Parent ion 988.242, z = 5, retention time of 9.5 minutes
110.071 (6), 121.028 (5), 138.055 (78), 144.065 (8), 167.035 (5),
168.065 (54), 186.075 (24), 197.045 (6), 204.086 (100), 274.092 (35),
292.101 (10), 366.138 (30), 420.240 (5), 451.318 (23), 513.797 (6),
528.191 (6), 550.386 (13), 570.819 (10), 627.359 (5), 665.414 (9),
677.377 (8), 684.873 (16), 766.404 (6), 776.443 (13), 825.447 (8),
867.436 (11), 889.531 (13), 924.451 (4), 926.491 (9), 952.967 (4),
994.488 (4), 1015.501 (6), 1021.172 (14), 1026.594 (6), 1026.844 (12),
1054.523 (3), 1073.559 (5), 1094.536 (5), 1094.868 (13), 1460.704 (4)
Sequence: [TMTpro]-DGSIVIHNLDYSDNGTFTC[Carbamidomethyl]DVK[TMTpro] carrying about 1858 Da of N-glycan of unsettled composition, taking the precursor as the M+1 isotope peak
How sure: 0.90
Peak assignments: 110.071 (immonium H); 138.055 (HexNAc fragment); 144.065 (HexNAc fragment); 168.065 (HexNAc-2H2O); 186.075 (HexNAc-H2O); 204.086 (HexNAc); 366.138 (HexHexNAc); 420.240 (b1); 451.318 (y1); 513.797 (b7^2+); 528.191 (Hex2HexNAc); 550.386 (y2); 570.819 (b8^2+); 627.359 (b9^2+); 665.414 (y3); 677.377 (b4); 684.873 (b10^2+); 766.404 (b11^2+); 776.443 (b5); 825.447 (y4); 867.436 (b13^2+); 889.531 (b6); 924.451 (b14^2+); 926.491 (y5); 952.967 (b15^2+); 994.488 (b16-H2O^2+); 1026.594 (b7); 1026.844 (Y0^3+); 1073.559 (y6); 1094.536 (Y1^3+); 1094.868 (Y1^3+ isotope); 1460.704 (y10)

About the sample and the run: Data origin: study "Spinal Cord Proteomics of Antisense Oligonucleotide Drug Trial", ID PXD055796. Biological source: Homo sapiens. Conditions of this sample: run type: fraction series; material: spinal cord tissue; extract: high-pH reversed-phase peptide fraction; fraction: 60. The proteins underwent trypsin digestion. Precursors were fragmented using HCD; instrument: Orbitrap Astral.